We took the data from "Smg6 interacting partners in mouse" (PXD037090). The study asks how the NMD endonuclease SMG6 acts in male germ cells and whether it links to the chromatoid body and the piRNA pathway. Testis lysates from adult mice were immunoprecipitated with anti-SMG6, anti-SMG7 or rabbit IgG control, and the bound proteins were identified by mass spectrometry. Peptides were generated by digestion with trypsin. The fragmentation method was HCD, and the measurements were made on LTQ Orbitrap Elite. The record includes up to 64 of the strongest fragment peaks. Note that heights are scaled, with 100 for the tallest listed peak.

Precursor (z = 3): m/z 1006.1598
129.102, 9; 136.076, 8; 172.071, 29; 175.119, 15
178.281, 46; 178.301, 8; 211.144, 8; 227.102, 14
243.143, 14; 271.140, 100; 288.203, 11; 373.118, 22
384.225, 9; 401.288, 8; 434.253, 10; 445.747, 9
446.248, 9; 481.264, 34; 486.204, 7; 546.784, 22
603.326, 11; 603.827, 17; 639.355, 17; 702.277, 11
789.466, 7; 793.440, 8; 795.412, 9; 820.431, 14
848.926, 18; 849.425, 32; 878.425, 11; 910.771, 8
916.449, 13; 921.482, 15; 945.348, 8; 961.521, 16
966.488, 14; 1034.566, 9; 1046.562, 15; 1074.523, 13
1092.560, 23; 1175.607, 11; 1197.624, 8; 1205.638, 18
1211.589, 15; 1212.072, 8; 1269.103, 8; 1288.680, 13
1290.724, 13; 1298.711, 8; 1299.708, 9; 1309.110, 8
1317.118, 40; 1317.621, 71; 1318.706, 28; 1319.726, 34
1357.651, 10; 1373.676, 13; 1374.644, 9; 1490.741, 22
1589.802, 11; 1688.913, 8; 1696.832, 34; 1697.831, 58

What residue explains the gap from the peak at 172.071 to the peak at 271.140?
Measured gap 99.069 versus residue mass 99.068: a match to valine (V).

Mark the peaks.
175.12	y1+ +R
288.20	y2+ +L
401.29	y3+ +I
789.47	y6+ +EMK
1046.56	y8+ +QE
1175.61	y9+ +E
1288.68	y10+ +L
1490.74	y12+ +SD
1589.80	y13+ +V
795.41	y13++
1688.91	y14+ +V
966.49	y17++ +GAD
1074.52	y19++ +TD
1317.12	y23++
1373.68	y24++ +L
172.07	b2+ +NG
271.14	b3+ +V
384.23	b4+ +L
243.14	a3+
373.12	PDC[Carbamidomethyl] internal
486.20	LPDC[Carbamidomethyl] internal
702.28	PDC[Carbamidomethyl]LTD internal
1317.62	y23++ isotope

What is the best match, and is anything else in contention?
NGVLPDC[Carbamidomethyl]LTDGADVVSDLEQEEMKILR (99%)
Looks chimeric with: RGPGGTLPGPAMLIPELC[Carbamidomethyl]YLTGLTDKMR, 3+, precursor 1005.53. Ions: y3+ 434.25, b7+ 639.36, y7+ 820.43, y8+ 921.48, b11+ 961.52, y9+ 1034.57, b12+ 1092.56, y10+ 1197.62, b13+ 1205.64, y11+ 1357.65, y14+ 1696.83